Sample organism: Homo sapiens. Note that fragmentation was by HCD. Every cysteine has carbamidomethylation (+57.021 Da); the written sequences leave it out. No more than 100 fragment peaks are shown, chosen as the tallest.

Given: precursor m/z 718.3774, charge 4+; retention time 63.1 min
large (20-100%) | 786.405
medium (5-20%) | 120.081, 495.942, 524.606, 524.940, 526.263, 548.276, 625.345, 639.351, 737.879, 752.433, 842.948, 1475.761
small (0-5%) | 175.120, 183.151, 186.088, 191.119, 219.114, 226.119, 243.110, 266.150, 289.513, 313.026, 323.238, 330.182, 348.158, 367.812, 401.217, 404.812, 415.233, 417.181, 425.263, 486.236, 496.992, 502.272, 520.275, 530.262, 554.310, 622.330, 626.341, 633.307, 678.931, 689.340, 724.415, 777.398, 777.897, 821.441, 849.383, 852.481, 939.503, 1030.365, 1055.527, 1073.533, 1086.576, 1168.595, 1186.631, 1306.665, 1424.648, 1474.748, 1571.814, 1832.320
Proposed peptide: FAESLPSVGGQIIPPAGYFSQVAEHIR (99%)
Elemental formula: C132H200N34O38
Calculated mass: 2869.4763 Da
Precursor error: +1.5 ppm
Intensity explained: 80%
Bonds covered: 16 of 26
Protein match: 5-phosphohydroxy-L-lysine phospho-lyase (PHYKPL, Q8IUZ5)
Organism: Homo sapiens
Observed mass: 2869.480 Da
Explained peaks: 120.08 -> imm. F; 175.12 -> y1; 186.09 -> internal-GQ; 191.12 -> a2; 219.11 -> b2; 226.12 -> internal-PAG; 243.11 -> internal-GGQ; 266.15 -> internal-PPA; 348.16 -> b3; 417.18 -> b4-H2O; 425.26 -> y3; 486.24 -> internal-PPAGY; 524.61 -> y14+++; 524.94 -> y14+++ iso1; 526.26 -> internal-PSVGGQ; 530.26 -> b5-H2O; 548.28 -> b5; 554.31 -> y4; 625.35 -> y5; 633.31 -> internal-PPAGYF; 724.42 -> y6; 737.88 -> y13++; 777.40 -> y14-H2O++; 777.90 -> y14-NH3++; 786.41 -> y14++; 842.95 -> y15++; 852.48 -> y7; 939.50 -> y8; 1055.53 -> b11-H2O; 1073.53 -> b11; 1086.58 -> y9; 1168.60 -> b12-H2O; 1186.63 -> b12; 1306.67 -> y11; 1474.75 -> y13; 1475.76 -> y13 iso1; 1571.81 -> y14